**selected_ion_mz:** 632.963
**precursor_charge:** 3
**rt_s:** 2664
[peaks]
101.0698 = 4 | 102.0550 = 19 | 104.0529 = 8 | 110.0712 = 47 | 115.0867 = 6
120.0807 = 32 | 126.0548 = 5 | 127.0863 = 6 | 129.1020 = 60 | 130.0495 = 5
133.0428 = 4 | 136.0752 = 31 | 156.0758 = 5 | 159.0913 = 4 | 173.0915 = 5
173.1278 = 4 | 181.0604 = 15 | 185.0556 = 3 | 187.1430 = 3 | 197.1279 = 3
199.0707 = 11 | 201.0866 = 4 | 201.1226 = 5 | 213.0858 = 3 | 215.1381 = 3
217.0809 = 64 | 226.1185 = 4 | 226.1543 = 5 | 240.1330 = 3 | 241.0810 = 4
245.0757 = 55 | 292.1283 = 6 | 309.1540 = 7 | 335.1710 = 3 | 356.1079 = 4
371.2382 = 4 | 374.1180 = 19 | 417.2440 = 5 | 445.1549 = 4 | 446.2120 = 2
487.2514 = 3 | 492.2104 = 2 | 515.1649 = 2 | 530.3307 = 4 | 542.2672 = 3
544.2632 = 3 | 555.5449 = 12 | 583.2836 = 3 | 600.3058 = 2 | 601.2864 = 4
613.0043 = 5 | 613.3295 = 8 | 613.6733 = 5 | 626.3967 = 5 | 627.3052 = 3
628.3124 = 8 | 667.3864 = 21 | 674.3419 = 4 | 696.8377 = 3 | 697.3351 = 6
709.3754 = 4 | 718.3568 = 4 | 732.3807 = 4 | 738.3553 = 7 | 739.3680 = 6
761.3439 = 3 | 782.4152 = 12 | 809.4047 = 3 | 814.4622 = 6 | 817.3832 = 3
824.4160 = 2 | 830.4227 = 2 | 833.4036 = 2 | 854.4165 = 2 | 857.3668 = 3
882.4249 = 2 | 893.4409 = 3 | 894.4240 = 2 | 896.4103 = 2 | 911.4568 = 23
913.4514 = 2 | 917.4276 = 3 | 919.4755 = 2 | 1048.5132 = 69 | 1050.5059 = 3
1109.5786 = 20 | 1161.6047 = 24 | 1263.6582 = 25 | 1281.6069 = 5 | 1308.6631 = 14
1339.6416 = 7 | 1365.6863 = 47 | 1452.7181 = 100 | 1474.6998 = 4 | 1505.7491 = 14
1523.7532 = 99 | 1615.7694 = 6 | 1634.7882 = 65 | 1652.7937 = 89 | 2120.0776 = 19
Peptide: DEEASGFIHEDHLREL
Reliability: 99%
Mods: none
Monoisotopic mass: 1895.8650 Da
Matched intensity: 66%
Cleavages seen: 12 of 15
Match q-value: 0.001
Protein: Myosin regulatory light polypeptide 9 (MYL9, P24844)
Order taken from the database: D1-E2, R14-L16
Ions assigned:
417.2440,y3
530.3307,y4
667.3864,y5
782.4152,y6
911.4568,y7
1048.5132,y8
1161.6047,y9
1308.6631,y10
1365.6863,y11
1452.7181,y12
1523.7532,y13
1652.7937,y14
245.0757,b2
374.1180,b3
445.1549,b4
893.4409,y7-H2O
894.4240,y7-NH3
674.3419,y11-H2O++
1505.7491,y13-H2O
1634.7882,y14-H2O
882.4249,y15-H2O++
356.1079,b3-H2O
217.0809,a2
173.0915,EA-CO internal
201.0866,EA internal
292.1283,SGF internal
102.0550,immonium E
110.0712,immonium H
120.0807,immonium F

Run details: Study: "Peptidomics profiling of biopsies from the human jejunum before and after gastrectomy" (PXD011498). Sample origin: Homo sapiens. Experimental condition: material: jejunum biopsy tissue; extract: peptides, guanidine HCl homogenate, acetonitrile precipitation, HLB solid phase extraction, reduced and alkylated. The spectra come from peptides that were not subjected to protease digestion. Measurements were performed with Q Exactive as the instrument.